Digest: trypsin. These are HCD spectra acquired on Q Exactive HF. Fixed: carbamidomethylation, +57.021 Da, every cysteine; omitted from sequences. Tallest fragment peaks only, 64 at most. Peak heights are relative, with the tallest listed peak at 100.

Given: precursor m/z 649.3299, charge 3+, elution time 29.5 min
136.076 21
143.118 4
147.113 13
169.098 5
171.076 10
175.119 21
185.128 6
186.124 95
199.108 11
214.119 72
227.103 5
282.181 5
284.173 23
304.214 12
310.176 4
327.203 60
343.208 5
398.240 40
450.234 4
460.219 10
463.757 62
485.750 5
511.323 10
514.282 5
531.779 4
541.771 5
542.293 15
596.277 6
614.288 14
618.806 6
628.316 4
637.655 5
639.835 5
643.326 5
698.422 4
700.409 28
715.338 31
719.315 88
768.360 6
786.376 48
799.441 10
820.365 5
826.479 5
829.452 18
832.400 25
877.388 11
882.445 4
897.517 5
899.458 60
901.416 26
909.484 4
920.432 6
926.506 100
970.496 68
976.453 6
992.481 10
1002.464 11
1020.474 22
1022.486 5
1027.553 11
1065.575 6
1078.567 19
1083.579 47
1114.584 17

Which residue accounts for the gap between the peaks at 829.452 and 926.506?
For a gap of 97.054, the match is proline (P), with residue mass 97.053.

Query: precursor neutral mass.
1944.968 Da, calculated as (m/z − 1.00728) × 3.

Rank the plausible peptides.
* RSVTCDISTPEGQQIVR, 99%

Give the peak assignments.
175.119 (y1); 199.108 (internal TP); 214.119 (b4-NH3 2+); 227.103 (internal PE); 343.208 (b3); 460.219 (b8 2+); 463.757 (y8 2+); 514.282 (y9 2+); 643.326 (precursor-H2O 3+); 700.409 (y6); 719.315 (b6); 829.452 (y7); 832.400 (b7); 901.416 (b8-H2O); 909.484 (y8-NH3); 926.506 (y8); 992.481 (a9); 1002.464 (b9-H2O); 1020.474 (b9); 1027.553 (y9); 1114.584 (y10)